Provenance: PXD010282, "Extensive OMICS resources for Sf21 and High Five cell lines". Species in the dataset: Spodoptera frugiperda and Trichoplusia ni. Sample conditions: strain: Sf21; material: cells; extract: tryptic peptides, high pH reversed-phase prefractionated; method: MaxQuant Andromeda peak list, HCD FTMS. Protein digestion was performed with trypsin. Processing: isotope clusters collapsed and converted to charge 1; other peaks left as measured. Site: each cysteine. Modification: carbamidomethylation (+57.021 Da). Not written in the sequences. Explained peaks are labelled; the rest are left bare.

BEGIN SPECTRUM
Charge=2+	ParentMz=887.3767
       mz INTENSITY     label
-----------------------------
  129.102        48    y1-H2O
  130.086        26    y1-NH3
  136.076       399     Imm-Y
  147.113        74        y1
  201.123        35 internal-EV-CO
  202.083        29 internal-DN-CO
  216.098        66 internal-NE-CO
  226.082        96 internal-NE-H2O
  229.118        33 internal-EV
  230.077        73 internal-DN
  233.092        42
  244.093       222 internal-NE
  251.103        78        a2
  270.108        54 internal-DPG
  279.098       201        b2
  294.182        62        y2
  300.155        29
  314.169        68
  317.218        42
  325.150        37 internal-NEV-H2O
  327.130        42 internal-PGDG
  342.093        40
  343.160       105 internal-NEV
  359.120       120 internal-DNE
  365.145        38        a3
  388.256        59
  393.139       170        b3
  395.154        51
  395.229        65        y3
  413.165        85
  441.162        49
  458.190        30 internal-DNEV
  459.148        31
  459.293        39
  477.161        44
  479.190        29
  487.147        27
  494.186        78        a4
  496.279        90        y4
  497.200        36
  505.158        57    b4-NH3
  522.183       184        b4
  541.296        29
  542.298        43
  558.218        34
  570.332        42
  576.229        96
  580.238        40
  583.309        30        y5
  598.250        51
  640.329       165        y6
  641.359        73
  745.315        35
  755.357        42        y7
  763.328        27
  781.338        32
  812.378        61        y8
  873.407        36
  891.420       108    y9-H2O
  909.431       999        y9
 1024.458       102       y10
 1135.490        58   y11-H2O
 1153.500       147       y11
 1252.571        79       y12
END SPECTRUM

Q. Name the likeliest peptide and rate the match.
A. YDNEVEDPGDGSTTFK [high]

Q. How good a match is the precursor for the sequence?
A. Error in ppm: +0.6 (calculated m/z 887.3761).